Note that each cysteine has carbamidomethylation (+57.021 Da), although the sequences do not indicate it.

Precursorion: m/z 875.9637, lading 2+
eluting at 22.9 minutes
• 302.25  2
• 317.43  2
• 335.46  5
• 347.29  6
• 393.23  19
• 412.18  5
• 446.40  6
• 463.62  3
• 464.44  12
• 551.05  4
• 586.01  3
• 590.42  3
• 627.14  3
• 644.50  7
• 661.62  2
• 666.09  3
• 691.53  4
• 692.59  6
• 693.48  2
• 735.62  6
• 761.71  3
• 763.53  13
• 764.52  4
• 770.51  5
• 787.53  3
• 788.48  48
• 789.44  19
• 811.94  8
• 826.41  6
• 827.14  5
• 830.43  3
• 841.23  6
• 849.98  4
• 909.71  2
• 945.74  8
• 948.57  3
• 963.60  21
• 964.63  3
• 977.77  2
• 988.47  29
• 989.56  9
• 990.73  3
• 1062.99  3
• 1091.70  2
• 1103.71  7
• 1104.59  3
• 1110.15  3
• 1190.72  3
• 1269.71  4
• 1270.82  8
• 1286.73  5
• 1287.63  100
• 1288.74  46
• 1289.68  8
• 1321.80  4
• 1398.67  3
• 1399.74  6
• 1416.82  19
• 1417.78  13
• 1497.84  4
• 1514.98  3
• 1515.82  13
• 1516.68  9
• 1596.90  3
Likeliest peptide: VK[Label:13C(6)15N(2)]VEPSDSLPTCQFK[Label:13C(6)15N(2)] (0.99)
Molecular formula: C64[13C]12H123N15[15N]4O25S | Monoisotopic mass: 1749.8942 Da | Mass error: +10.6 ppm | Matched intensity: 77% | Bonds covered: 12 of 14 | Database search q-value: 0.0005 | Species: Mus musculus | Neutral mass: 1749.913 Da
Ion assignments:
• 302.25  2 [y2]
• 317.43  2 [b3-H2O]
• 335.46  5 [b3]
• 347.29  6 [?]
• 393.23  19 [?]
• 412.18  5 [?]
• 446.40  6 [b4-H2O]
• 463.62  3 [?]
• 464.44  12 [b4]
• 551.05  4 [?]
• 586.01  3 [?]
• 590.42  3 [y4]
• 627.14  3 [?]
• 644.50  7 [y11 2+]
• 661.62  2 [?]
• 666.09  3 [?]
• 691.53  4 [y5]
• 692.59  6 [?]
• 693.48  2 [?]
• 735.62  6 [?]
• 761.71  3 [?]
• 763.53  13 [b7]
• 764.52  4 [b7 iso1]
• 770.51  5 [y6-H2O]
• 787.53  3 [?]
• 788.48  48 [y6]
• 789.44  19 [y6 iso1]
• 811.94  8 [?]
• 826.41  6 [?]
• 827.14  5 [?]
• 830.43  3 [?]
• 841.23  6 [?]
• 849.98  4 [?]
• 909.71  2 [?]
• 945.74  8 [b9-H2O]
• 948.57  3 [?]
• 963.60  21 [b9]
• 964.63  3 [b9 iso1]
• 977.77  2 [?]
• 988.47  29 [y8]
• 989.56  9 [y8 iso1]
• 990.73  3 [?]
• 1062.99  3 [?]
• 1091.70  2 [?]
• 1103.71  7 [y9]
• 1104.59  3 [y9 iso1]
• 1110.15  3 [?]
• 1190.72  3 [y10]
• 1269.71  4 [y11-H2O]
• 1270.82  8 [y11-NH3]
• 1286.73  5 [?]
• 1287.63  100 [y11]
• 1288.74  46 [y11 iso1]
• 1289.68  8 [?]
• 1321.80  4 [b12]
• 1398.67  3 [y12-H2O]
• 1399.74  6 [y12-NH3]
• 1416.82  19 [y12]
• 1417.78  13 [y12 iso1]
• 1497.84  4 [y13-H2O]
• 1514.98  3 [?]
• 1515.82  13 [y13]
• 1516.68  9 [y13 iso1]
• 1596.90  3 [b14]

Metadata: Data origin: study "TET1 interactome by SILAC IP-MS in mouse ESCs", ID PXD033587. Material from Mus musculus was analysed. The sample: material: embryonic stem cells; silac mix: empty vector IP (light) vs Tet1 FLAG IP (heavy). Protease for the digest: trypsin. MS instrument: LTQ Orbitrap Velos | fragmentation: CID. Fragment tolerance: 0.5 m/z.